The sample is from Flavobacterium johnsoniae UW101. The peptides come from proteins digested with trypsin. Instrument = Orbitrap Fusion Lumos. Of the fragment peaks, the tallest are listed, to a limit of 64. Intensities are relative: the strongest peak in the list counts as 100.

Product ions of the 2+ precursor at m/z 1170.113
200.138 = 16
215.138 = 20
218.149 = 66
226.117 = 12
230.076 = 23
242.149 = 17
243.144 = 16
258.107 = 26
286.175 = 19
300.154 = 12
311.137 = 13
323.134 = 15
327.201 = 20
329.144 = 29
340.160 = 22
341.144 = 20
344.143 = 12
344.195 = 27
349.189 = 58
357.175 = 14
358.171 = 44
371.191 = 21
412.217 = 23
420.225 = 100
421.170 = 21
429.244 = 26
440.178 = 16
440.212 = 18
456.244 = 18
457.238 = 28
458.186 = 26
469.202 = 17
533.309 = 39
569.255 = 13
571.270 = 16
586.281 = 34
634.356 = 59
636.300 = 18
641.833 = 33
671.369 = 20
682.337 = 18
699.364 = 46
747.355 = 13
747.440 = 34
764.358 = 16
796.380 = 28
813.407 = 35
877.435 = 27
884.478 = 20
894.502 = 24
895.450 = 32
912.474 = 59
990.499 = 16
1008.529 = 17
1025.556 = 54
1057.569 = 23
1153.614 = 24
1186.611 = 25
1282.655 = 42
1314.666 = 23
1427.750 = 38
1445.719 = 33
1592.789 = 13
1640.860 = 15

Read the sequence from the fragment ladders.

Precursor m/z = 1170.113, charge = 2+, neutral mass = 2338.211 Da.

y ions: C-terminus first, starting mass water plus a proton (19.018):
y2 218.149: +199.131 = a mass that would fit A + K
y3 349.189: +131.040 = M
y4 420.225: +71.036 = A
y5 533.309: +113.084 = L/I
y6 634.356: +101.047 = T
y7 747.440: +113.084 = L/I
y8 894.502: +147.062 = F
y9 1057.569: +163.067 = Y
y10 1186.611: +129.042 = E
y11 1314.666: +128.055 = Q
y12 1427.750: +113.084 = L/I
y14 1640.860: +213.110 = a mass that would fit G + R, or N + V
Mass difference, last y ion to MH+: 698.36 = an unresolved gap

b ions in order from the N-terminus, measured from a proton (1.007):
b2 243.144: +242.137 = a mass that would fit E + L/I, or K + N
b3 358.171: +115.027 = D
b4 457.238: +99.067 = V
b5 586.281: +129.043 = E
b6 699.364: +113.083 = L/I
b7 813.407: +114.043 = N
b8 912.474: +99.067 = V
b9 1025.556: +113.082 = L/I
b10 1153.614: +128.058 = Q
b11 1282.655: +129.041 = E
b12 1445.719: +163.064 = Y
b13 1592.789: +147.070 = F

Sequence with mass gaps: <gap 242.137>DVELNVLQEYFLTLAM<gap 199.131>. Read L as L or I.

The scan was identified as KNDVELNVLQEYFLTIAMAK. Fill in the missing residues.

Gap 242.137 -> KN (242.138)
Gap 199.131 -> AK (199.132)
The whole peptide comes to 2338.224 Da, against 2338.211 measured.

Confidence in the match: high, 99%
Fragment ions: 420.225 = y4 | 218.149 = y2 | 912.474 = b8 | 634.356 = y6 | 349.189 = y3 | 1025.556 = b9 | 699.364 = b6 | 358.171 = b3 | 1282.655 = b11 | 533.309 = y5 | 1427.750 = y12 | 813.407 = b7 | 586.281 = b5 | 747.440 = y7 | 1445.719 = b12 | 641.833 = b11 2+ | 895.450 = b8-NH3 | 329.144 = internal NDV | 796.380 = b7-NH3 | 457.238 = b4 | 458.186 = internal NDVE | 258.107 = internal QE | 429.244 = a4 | 1186.611 = y10 | 1153.614 = b10 | 894.502 = y8 | 1314.666 = y11 | 1057.569 = y9 | 230.076 = internal ND | 340.160 = b3-H2O | 371.191 = internal LQE | 421.170 = internal QEY | 671.369 = a6 | 341.144 = b3-NH3 | 215.138 = internal LT | 327.201 = internal LNV | 884.478 = a8 | 286.175 = internal TIA | 456.244 = internal VELN | 682.337 = b6-NH3 | 440.212 = b4-NH3 | 1008.529 = b9-NH3 | 242.149 = internal LQ | 440.178 = internal EYF | 243.144 = b2 | 200.138 = y2-H2O | 1640.860 = y14 | 357.175 = internal ELN | 311.137 = internal YF | 569.255 = b5-NH3 | 1592.789 = b13 | 226.117 = b2-NH3 | 344.143 = internal DVE